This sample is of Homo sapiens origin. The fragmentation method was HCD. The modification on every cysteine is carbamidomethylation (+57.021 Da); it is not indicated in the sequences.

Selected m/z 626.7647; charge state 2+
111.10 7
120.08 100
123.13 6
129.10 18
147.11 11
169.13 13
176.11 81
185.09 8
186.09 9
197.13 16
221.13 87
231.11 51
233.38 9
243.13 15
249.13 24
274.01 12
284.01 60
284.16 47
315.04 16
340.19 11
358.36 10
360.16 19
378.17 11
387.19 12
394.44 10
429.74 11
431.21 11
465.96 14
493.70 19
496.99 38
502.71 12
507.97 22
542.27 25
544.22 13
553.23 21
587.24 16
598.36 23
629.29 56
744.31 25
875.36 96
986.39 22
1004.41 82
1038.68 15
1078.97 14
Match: FTEMDSHEEK (confidence 99%)
Modified residues: none
Theoretical neutral mass: 1251.5078 Da
Precursor error: +5.6 ppm
Intensity explained: 59%
From protein: Coatomer subunit delta (ARCN1, P48444)
Residues: 133-142
Taxon: Homo sapiens
Measured neutral mass: 1251.515 Da
Order not shown by the fragments: H7-E9
Peak annotations:
147.11	y1
542.27	y4
629.29	y5
744.31	y6
875.36	y7
1004.41	y8
502.71	y8++
553.23	y9++
249.13	b2
378.17	b3
129.10	y1-H2O
387.19	y3-H2O
986.39	y8-H2O
493.70	y8-H2O++
544.22	y9-H2O++
231.11	b2-H2O
360.16	b3-H2O
221.13	a2
120.08	F immonium